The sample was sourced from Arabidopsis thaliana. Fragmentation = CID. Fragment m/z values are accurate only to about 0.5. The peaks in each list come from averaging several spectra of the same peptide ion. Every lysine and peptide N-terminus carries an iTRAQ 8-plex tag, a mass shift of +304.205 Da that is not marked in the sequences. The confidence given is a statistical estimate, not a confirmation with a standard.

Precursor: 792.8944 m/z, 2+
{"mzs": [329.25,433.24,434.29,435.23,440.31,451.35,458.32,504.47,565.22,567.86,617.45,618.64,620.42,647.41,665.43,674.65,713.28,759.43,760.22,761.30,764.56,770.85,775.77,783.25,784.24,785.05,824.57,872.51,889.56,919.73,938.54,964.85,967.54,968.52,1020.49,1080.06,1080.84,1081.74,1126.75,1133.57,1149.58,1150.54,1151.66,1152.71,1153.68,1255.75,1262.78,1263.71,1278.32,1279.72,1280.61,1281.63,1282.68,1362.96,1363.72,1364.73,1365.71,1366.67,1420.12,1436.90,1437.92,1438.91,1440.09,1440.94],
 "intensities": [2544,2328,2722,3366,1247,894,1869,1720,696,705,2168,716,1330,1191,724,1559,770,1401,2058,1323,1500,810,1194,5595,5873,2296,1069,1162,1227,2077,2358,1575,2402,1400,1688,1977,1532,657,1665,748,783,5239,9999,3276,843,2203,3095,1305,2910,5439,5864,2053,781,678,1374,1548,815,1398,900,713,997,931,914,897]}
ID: EMMQNPDFLR (very strong)
Formula: C61[13C]7H109N18[15N]O20S2; Monoisotopic mass: 1583.7743 Da; Order taken from the database: Q4-N5, P6-D7, F8-R10
Fragment annotation:
y9	1151.66
p-H2O++	784.24
b8-NH3	1280.61
b7	1150.54
y3	435.23
y9 13C	1152.71
b1	434.29
b5	938.54
b8-NH3 13C	1281.63
y8	1020.49
y7	889.56
y5	647.41
b2	565.22